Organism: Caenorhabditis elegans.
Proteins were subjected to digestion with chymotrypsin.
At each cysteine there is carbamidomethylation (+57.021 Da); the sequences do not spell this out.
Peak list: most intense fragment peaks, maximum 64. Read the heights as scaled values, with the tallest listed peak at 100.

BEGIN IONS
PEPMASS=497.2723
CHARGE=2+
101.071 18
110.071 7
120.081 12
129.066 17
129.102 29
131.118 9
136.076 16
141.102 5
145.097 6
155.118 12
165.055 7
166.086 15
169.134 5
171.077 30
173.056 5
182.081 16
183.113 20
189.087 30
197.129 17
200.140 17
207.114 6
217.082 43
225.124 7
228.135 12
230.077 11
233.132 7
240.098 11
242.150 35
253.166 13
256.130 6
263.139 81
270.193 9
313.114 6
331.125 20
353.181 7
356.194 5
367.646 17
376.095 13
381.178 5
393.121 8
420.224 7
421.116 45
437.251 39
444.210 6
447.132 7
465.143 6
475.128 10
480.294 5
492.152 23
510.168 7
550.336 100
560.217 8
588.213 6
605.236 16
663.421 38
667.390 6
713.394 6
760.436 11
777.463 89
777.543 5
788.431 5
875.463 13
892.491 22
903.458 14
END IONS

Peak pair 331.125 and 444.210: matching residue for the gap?
The gap comes to 113.085. The residue that fits is leucine or isoleucine (L/I), residue mass 113.084.

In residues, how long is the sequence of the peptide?
Its length is 8 residues.

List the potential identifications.
TDNIIRVY
Confidence: 99%

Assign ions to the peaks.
{"182.081": "y1", "437.251": "y3", "550.336": "y4", "663.421": "y5", "777.463": "y6", "892.491": "y7", "217.082": "b2", "331.125": "b3", "444.210": "b4", "713.394": "b6", "263.139": "y2-H2O", "420.224": "y3-NH3", "760.436": "y6-NH3", "875.463": "y7-NH3", "313.114": "b3-H2O", "189.087": "a2", "200.140": "internal-NI-CO", "228.135": "internal-NI", "230.077": "internal-DN", "270.193": "internal-IR", "136.076": "Y immonium"}